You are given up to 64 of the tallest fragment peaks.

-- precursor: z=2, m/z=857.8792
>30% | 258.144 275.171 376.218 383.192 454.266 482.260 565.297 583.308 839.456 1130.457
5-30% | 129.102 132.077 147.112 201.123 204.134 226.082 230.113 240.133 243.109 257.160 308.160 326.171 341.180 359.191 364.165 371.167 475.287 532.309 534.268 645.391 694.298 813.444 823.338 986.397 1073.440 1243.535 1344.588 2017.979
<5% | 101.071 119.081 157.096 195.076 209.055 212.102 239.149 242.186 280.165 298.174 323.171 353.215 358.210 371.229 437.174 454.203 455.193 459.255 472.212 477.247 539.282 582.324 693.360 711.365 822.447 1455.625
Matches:
- NQQTLGSYEC[Carbamidomethyl]GIC[Carbamidomethyl]GK (very strong, 99%)
Precursor mass error: -0.7 ppm; Intensity explained: 30%; Backbone bonds with an ion: 13 of 14; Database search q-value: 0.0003; Measured neutral mass: 1713.744 Da; Order not fixed by the main ion series: N1-Q2
Labelled peaks:
101.07  Q immonium
129.10  y1-H2O
147.11  y1
204.13  y2
226.08  b2-NH3
240.13  int(LGS-H2O)
243.11  b2
258.14  int(LGS)
359.19  int(TLGS)
364.17  y3
371.17  b3
454.20  b4-H2O
455.19  b4-NH3
472.21  b4
477.25  y4
534.27  y5
694.30  y6
823.34  y7
986.40  y8
1073.44  y9
1130.46  y10
1243.54  y11
1344.59  y12
1455.63  y13-NH3

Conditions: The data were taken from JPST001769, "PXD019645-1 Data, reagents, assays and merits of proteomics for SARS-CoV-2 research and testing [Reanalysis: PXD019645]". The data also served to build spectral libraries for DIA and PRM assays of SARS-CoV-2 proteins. Protease used: trypsin. The measurements were made on Orbitrap Fusion Lumos.